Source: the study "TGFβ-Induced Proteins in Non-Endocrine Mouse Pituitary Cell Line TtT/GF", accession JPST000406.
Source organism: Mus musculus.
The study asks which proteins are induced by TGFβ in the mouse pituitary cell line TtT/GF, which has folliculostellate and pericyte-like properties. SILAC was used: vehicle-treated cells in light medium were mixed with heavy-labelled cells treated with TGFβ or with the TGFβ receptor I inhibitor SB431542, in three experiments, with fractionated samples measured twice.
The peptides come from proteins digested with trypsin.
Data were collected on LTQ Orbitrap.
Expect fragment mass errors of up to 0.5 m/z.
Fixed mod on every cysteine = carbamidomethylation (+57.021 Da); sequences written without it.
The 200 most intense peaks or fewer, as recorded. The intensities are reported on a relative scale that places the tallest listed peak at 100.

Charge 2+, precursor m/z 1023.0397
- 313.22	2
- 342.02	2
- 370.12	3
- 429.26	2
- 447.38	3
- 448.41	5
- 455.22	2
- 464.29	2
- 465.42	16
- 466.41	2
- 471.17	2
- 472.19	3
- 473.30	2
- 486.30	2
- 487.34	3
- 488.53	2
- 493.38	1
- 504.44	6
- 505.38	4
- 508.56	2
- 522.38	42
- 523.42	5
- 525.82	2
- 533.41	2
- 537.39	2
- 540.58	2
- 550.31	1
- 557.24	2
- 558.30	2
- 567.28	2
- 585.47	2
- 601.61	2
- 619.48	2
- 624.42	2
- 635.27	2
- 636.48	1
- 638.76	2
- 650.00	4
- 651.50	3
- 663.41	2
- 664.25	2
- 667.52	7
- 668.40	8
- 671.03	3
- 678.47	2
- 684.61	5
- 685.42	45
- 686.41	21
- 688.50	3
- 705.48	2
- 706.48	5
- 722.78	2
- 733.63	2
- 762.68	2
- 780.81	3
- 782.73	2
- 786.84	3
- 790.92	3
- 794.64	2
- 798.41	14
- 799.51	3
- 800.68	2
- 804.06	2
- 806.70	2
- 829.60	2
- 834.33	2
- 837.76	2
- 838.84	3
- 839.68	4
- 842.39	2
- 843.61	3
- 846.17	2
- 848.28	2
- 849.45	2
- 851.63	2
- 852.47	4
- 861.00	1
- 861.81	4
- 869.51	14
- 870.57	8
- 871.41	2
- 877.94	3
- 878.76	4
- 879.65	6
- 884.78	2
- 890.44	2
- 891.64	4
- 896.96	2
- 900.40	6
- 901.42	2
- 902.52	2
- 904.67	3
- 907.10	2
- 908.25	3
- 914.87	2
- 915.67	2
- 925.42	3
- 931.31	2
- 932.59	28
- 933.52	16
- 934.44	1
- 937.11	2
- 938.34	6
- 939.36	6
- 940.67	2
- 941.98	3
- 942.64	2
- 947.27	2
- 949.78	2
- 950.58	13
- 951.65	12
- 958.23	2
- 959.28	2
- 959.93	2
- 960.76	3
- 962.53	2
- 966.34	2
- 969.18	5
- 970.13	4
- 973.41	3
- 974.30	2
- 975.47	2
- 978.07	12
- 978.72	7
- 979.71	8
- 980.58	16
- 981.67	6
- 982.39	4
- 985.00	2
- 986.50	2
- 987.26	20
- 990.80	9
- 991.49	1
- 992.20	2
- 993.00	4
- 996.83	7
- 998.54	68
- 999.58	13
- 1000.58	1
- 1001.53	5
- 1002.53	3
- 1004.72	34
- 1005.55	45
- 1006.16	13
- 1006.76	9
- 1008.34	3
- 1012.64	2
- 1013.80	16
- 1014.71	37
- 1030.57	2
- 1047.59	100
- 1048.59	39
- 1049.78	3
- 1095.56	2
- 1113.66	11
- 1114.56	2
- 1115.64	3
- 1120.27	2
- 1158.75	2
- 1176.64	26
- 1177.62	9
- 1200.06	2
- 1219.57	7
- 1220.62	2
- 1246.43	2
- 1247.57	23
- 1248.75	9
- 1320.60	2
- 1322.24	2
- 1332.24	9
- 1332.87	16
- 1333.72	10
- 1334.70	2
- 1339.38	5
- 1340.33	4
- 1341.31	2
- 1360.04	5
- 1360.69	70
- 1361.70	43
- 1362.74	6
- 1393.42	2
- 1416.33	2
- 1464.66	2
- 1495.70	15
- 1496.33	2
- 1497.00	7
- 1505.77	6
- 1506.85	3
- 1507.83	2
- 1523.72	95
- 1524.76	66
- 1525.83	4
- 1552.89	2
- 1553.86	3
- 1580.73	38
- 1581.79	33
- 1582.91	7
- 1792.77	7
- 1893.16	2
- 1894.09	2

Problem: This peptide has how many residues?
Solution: 18 amino acid residues.

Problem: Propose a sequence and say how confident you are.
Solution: VFLR[Label:13C(6)]PSPEDEAIYGPNTK[Label:13C(6)]
Match confidence: secure

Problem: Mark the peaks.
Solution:
  447.38 y4-H2O
  465.42 y4
  466.41 y4 13C
  522.38 b4 or y5
  668.40 y6-NH3
  678.47 a6
  685.42 y6
  686.41 y6 13C
  688.50 b6-H2O
  706.48 b6
  798.41 y7
  799.51 y7 13C
  852.47 y8-NH3
  869.51 y8
  870.57 y8 13C
  915.67 b8-NH3
  932.59 b8
  933.52 b8 13C
  980.58 y9-H2O
  981.67 y9-H2O 13C
  998.54 y9
  999.58 y9 13C
  1047.59 b9
  1048.59 b9 13C
  1113.66 y10
  1114.56 y10 13C
  1176.64 b10
  1177.62 b10 13C
  1247.57 b11
  1248.75 b11 13C
  1360.69 b12
  1361.70 b12 13C
  1523.72 y14
  1524.76 y14 13C
  1580.73 b14
  1581.79 b14 13C

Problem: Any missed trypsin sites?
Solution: No missed cleavages.

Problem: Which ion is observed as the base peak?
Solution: The peak at m/z 1047.59 is the ion b9, which here means the first 9 residues (VFLRPSPED), charge 1+.

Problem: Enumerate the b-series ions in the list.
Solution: b6, b8, b9, b10, b11, b12 and b14.